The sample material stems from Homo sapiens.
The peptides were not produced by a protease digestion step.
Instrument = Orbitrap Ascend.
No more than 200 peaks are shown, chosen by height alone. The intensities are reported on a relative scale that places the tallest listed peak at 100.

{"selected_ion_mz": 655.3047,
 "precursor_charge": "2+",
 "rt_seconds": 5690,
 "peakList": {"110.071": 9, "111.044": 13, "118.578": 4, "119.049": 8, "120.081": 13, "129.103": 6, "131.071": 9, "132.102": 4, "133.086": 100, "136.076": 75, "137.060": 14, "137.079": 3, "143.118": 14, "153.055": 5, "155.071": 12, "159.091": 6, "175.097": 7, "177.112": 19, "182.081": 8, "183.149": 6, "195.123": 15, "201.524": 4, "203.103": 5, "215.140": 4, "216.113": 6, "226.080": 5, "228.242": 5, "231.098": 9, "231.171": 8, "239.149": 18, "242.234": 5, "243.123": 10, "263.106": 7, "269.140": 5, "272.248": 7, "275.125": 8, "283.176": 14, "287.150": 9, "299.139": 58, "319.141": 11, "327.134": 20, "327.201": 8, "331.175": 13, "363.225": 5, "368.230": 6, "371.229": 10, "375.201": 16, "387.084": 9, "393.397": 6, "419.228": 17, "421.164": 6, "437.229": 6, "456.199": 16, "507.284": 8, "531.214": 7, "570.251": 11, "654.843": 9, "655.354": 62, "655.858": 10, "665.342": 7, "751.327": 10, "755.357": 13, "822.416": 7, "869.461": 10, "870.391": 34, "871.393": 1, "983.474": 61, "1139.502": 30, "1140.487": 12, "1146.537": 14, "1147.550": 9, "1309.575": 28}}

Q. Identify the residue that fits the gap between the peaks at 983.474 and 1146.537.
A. The distance between the peaks is 163.063, which fits the residue mass of tyrosine (Y), 163.063.

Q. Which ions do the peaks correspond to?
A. 182.081 -> y1 +Y | 319.141 -> y2 +H | 456.199 -> y3 +H | 755.357 -> y5 +WI | 870.391 -> y6 +D | 983.474 -> y7 +L | 1146.537 -> y8 +Y | 327.134 -> b2 +YY | 299.139 -> a2 | 437.229 -> int. WIH | 110.071 -> H immonium | 136.076 -> Y immonium | 159.091 -> W immonium | 137.079 -> Y immonium M+1 | 871.393 -> y6 M+1 | 1147.550 -> y8 M+1

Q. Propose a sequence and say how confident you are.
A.
1. YYLDWIHHY | 99%

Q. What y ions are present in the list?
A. y1, y2, y3, y5, y6, y7 and y8.

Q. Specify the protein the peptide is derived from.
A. Tryptase beta-2 (TPSB2, P20231), residues 262 to 270; it is shared, with other genes numbering 1.